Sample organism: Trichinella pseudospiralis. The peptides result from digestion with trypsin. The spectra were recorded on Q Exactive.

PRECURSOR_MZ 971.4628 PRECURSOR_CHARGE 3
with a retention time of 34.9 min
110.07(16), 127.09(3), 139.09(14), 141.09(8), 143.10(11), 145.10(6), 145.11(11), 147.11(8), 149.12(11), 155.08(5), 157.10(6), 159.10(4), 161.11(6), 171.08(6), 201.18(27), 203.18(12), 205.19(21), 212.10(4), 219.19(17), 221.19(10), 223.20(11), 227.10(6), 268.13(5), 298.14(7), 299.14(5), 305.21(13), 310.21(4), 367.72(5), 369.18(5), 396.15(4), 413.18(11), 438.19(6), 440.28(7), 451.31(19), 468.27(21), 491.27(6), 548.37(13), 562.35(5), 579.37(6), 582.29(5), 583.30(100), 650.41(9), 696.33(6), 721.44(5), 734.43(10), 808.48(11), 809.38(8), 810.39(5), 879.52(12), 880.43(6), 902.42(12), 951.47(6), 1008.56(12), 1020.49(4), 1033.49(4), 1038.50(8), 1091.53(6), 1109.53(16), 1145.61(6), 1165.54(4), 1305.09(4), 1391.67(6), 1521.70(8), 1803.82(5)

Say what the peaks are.
y1+ +K[+304.2054] at 451.31 | y2+ +Q at 579.37 | y3+ +A at 650.41 | y4+ +A at 721.44 | y5+ +S at 808.48 | y6+ +A at 879.52 | y7+ +E at 1008.56 | y8+ +H at 1145.61 | y10+ +PC[+45.9877] at 1391.67 | y10++ at 696.33 | y15+ at 1803.82 | y15++ at 902.42 | y21++ at 1165.54 | b1+ +[+304.2054]-Y at 468.27 | b2+ +D at 583.30 | b4+ +PE at 809.38 | b5+ +A at 880.43 | b6+ +A at 951.47 | b7+ +S at 1038.50 | b8+ +A at 1109.53 | b13+ at 1521.70 | y2-NH3+ at 562.35 | b7-H2O+ at 1020.49 | b8-H2O+ at 1091.53 | a1+ at 440.28 | internal-PG-CO at 127.09 | internal-PG at 155.08 | internal-NP at 212.10 | internal-PE at 227.10 | internal-PEA at 298.14 | internal-PEAA at 369.18 | internal-PGSGN at 413.18 | imm H at 110.07 | cleaved tag at 305.21

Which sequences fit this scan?
[+304.2054]-YDPEAASAPGSGNPC[+45.9877]HEASAAQK[+304.2054], probability 0.99

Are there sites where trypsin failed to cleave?
No.